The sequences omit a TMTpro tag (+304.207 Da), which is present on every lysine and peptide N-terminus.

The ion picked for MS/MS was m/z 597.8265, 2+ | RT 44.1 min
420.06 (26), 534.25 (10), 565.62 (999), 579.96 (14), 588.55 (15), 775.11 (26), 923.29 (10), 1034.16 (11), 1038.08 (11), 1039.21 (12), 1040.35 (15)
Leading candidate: DM[Oxidation]VSGLPR
Conf.: 90%
Modifications: oxidation on M2 | Elemental formula: C44[13C]7H88N12[15N]2O16S | Calculated monoisotopic mass: 1193.6399 Da | Mass error: -1.2 ppm | Intensity explained: 5% | Neutral mass: 1193.638 Da
Fragment assignments: 420.06 is b1 | 775.11 is y7 | 923.29 is b6

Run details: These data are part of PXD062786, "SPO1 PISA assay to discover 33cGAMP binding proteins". Organism of origin: Bacillus phage SPO1. Conditions of this sample: material: phage-infected cell lysate; extract: soluble protein after heat treatment (PISA); multiplexed conditions: buffer control, 3′3′-cGAMP 200 µM, 3′3′-cGG 200 µM; heat gradient 48–58 °C. enzyme=trypsin. Instrument: Orbitrap Eclipse, CID. MS2 resolution: low (0.5 m/z tolerance).